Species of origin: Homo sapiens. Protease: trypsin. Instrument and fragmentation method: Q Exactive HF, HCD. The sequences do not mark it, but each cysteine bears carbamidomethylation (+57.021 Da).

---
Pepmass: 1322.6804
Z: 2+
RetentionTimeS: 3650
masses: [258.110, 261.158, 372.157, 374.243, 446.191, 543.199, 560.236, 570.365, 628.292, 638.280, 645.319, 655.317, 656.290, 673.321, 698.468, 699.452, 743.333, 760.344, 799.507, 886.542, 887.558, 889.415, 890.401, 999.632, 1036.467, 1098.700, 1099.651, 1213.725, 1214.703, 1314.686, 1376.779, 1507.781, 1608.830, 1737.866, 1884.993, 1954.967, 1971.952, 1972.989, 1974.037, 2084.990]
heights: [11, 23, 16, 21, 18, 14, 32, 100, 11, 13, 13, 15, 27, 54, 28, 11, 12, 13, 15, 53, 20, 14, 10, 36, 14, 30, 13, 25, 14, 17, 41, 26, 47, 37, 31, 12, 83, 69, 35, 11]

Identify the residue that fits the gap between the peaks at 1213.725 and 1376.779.
Gap: 163.054 | Match: tyrosine (Y) | Residue mass: 163.063

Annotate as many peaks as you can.
- y2 +NK, 261.158
- y3 +L, 374.243
- y5 +PV, 570.365
- y6 +K, 698.468
- y7 +T, 799.507
- y8 +S, 886.542
- y9 +L, 999.632
- y10 +V, 1098.700
- y11 +D, 1213.725
- y12 +Y, 1376.779
- y16, 1884.993
- b4, 446.191
- b5 +N, 560.236
- b6 +I, 673.321
- b9 +SFE, 1036.467
- b6-NH3, 656.290
- b7-NH3, 743.333
- b8-H2O, 889.415
- b8-NH3, 890.401
- internal-QE, 258.110
- internal-QEN, 372.157

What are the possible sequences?
TSQENISFETMYDVLSTKPVLNK
Estimated confidence: 99%
Lower-ranked matches: none

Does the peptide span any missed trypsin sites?
None were missed.

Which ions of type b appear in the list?
b4, b5, b6 and b9.